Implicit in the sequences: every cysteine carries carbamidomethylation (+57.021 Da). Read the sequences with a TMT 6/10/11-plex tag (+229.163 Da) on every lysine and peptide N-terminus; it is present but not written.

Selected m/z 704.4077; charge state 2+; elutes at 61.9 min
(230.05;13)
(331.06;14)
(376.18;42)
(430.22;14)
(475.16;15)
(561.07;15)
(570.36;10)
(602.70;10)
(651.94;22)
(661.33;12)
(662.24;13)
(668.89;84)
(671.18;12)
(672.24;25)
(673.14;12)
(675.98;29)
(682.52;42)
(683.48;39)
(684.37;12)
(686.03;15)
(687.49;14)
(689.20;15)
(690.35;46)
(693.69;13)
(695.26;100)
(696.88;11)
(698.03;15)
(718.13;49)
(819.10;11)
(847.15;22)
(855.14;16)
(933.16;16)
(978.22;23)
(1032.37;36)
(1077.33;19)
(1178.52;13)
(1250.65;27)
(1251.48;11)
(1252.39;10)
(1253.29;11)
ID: TVMEGWVK
Assignment confidence: 99%
Runners-up: none close
Modified residues: only the fixed ones
Theoretical neutral mass: 1406.7998 Da
Precursor error: +0.8 ppm
Explained intensity: 50%
Bond coverage: 7 of 7
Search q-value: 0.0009
Protein: Hydroxyacyl-thioester dehydratase type 2 (Rpp14, J3QMX0)
Location: 142-149
Organism: Mus musculus
Neutral mass: 1406.801 Da
Order not fixed by the main ion series: none
Matched peaks: 695.26 prec-H2O++, 718.13 y4, 690.35 b4, 376.18 y1, 1032.37 b7, 672.24 b4-H2O, 978.22 y6, 847.15 y5, 1077.33 y7, 933.16 b6, 561.07 b3, 475.16 y2, 331.06 b1, 430.22 b2, 673.14 b4-H2O 13C, 661.33 y3

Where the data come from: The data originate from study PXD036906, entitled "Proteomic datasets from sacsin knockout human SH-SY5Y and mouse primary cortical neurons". The sample was obtained from Mus musculus. The proteins had been digested by trypsin. Fragmentation mode: CID. Fragments were measured at unit resolution, so match them within 0.5 m/z.